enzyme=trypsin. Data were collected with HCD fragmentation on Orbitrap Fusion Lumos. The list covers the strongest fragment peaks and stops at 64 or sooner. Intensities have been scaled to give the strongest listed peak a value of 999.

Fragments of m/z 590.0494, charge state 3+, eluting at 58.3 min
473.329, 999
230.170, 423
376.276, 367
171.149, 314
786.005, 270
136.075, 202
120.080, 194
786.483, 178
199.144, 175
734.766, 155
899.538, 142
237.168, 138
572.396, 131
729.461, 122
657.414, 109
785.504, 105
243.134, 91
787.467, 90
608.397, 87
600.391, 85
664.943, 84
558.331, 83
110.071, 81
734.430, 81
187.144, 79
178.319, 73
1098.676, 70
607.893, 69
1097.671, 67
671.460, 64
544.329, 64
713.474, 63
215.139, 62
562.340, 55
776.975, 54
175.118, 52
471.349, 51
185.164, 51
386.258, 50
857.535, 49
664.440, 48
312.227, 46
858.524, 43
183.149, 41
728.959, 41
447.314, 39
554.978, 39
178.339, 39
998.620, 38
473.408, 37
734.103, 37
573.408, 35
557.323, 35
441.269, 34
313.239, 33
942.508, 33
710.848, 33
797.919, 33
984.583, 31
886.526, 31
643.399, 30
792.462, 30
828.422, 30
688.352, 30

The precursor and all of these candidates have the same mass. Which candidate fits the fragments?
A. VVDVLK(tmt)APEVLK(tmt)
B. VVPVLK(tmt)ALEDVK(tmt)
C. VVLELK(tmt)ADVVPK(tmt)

(C)

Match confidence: 0.99
What each peak is: 171.149 -> a2 | 199.144 -> b2 | 215.139 -> int. LE-CO | 230.170 -> intact tag | 237.168 -> y2 2+ | 243.134 -> int. LE | 312.227 -> b3 | 376.276 -> y1 | 441.269 -> b4 | 471.349 -> int. LK(tmt) | 473.329 -> y2 | 544.329 -> int. K(tmt)AD | 572.396 -> y3 | 600.391 -> int. ELK(tmt) | 607.893 -> y7 2+ | 608.397 -> y7 2+ isotope | 643.399 -> int. K(tmt)ADV | 657.414 -> int. LK(tmt)AD | 664.440 -> y8 2+ | 671.460 -> y4 | 713.474 -> int. LELK(tmt) | 728.959 -> y9 2+ | 776.975 -> y10-NH3 2+ | 785.504 -> y10 2+ | 786.483 -> y5 | 857.535 -> y6 | 1097.671 -> b8 | 1098.676 -> b8 isotope